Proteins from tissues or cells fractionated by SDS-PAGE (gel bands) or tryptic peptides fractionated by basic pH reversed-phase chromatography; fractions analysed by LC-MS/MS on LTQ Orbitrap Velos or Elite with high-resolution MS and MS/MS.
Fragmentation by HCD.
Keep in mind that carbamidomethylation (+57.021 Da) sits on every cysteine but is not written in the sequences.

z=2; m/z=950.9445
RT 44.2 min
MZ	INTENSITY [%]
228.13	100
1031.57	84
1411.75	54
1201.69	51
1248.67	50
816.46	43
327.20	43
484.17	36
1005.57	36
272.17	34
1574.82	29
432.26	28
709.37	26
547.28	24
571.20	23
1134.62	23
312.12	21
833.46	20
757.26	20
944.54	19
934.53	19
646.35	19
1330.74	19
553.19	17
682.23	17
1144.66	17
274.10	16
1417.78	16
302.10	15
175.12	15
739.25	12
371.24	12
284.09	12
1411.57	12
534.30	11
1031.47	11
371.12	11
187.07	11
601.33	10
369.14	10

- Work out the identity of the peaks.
  432.26 = y3; 547.28 = y4; 646.35 = y5; 816.46 = y7; 601.33 = y11++; 709.37 = y13++; 312.12 = b3; 369.14 = b4; 484.17 = b5; 571.20 = b6; 757.26 = b8; 553.19 = b6-H2O; 682.23 = b7-H2O; 739.25 = b8-H2O; 274.10 = internal-SEG; 284.09 = internal-EGD-H2O; 302.10 = internal-EGD

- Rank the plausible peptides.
  [-17.0265]-QAEGDSEGLSQGLVDREK
How sure: confident

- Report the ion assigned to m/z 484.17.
  m/z 484.17 is labelled b5, which refers to the first 5 residues (QAEGD), charge 1+.

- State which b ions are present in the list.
  b3, b4, b5, b6 and b8.

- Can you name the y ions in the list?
  y3, y4, y5, y7, y11 and y13.